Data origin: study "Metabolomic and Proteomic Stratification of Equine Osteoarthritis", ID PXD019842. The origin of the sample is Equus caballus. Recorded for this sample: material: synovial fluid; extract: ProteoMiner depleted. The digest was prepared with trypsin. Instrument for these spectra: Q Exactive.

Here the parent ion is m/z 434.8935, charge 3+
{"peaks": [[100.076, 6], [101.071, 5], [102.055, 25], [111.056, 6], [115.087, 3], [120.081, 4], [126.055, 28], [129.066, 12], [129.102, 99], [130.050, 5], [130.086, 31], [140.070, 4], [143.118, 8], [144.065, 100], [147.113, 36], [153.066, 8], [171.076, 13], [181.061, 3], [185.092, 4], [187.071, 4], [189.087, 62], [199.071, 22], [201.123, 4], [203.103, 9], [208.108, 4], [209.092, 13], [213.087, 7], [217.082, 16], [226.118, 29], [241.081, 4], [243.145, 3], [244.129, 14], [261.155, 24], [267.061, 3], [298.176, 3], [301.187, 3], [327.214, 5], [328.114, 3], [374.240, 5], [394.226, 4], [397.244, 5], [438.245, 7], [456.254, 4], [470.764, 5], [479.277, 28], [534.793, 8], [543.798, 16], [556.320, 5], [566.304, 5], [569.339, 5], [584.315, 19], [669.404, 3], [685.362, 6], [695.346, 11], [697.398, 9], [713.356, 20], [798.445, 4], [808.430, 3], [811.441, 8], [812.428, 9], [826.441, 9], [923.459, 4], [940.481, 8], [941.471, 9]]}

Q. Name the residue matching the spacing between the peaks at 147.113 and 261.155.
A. The step is 114.042; asparagine (N) has residue mass 114.043 and matches it.

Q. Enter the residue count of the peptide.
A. Length: 11 residues.

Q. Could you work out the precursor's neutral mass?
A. 1301.659 Da [(m/z − 1.00728) × 3].

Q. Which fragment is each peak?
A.
101.071: Imm-Q
102.055: Imm-E
129.102: y1-H2O
130.086: y1-NH3
147.113: y1
189.087: a2
199.071: b2-H2O
217.082: b2
243.145: y2-H2O
244.129: y2-NH3
261.155: y2
327.214: int. GLR
328.114: b3-H2O
374.240: y3
394.226: y6++
456.254: int. EGLR
470.764: y8-NH3++
479.277: y8++
534.793: y9-H2O++
543.798: y9++

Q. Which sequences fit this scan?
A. DTEGLRQELNK
P(correct): 99%

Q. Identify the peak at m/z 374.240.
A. m/z 374.240 is identified as y3, representing the last 3 residues (LNK), charge 1+.